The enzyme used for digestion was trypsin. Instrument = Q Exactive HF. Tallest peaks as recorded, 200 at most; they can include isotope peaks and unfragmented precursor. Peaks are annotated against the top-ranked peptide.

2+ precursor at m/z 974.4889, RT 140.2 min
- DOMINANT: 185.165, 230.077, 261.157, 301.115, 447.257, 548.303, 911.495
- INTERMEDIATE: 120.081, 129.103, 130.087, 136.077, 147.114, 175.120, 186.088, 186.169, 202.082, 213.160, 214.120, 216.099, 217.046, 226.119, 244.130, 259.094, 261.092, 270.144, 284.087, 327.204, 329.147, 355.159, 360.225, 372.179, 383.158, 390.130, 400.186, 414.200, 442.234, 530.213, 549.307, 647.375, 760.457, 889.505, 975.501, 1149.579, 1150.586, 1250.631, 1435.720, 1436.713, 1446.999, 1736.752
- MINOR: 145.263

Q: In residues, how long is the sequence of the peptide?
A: Length: 18 residues.

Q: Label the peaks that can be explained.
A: 129.10 [y1-H2O] | 130.09 [y1-NH3] | 147.11 [y1] | 185.17 [a2] | 186.09 [int(GQ)] | 186.17 [a2 M+1] | 202.08 [int(ND-CO)] | 213.16 [b2] | 214.12 [int(VN)] | 230.08 [int(ND)] | 244.13 [y2-NH3] | 259.09 [int(EE)] | 261.09 [int(ME)] | 261.16 [y2] | 301.12 [int(NDA)] | 327.20 [b3] | 329.15 [int(VND)] | 360.23 [y3] | 372.18 [int(EEL)] | 400.19 [int(VNDA)] | 442.23 [b4] | 447.26 [y4] | 548.30 [y5] | 549.31 [y5 M+1] | 647.38 [y6] | 760.46 [y7] | 889.51 [y8] | 1149.58 [y10] | 1150.59 [y10 M+1] | 1250.63 [y11] | 1435.72 [y13] | 1436.71 [y13 M+1]

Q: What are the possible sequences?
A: LVNDAGQTMEELVTSVNK
Assignment confidence: 99%

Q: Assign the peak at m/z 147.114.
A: The signal at m/z 147.114 is annotated y1: the last residue (K), charge 1+.

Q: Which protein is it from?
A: Methyl-accepting chemotaxis protein (PMI1665, B4EYQ0, Proteus mirabilis), residues 435 to 452.

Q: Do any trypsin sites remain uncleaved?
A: There are none.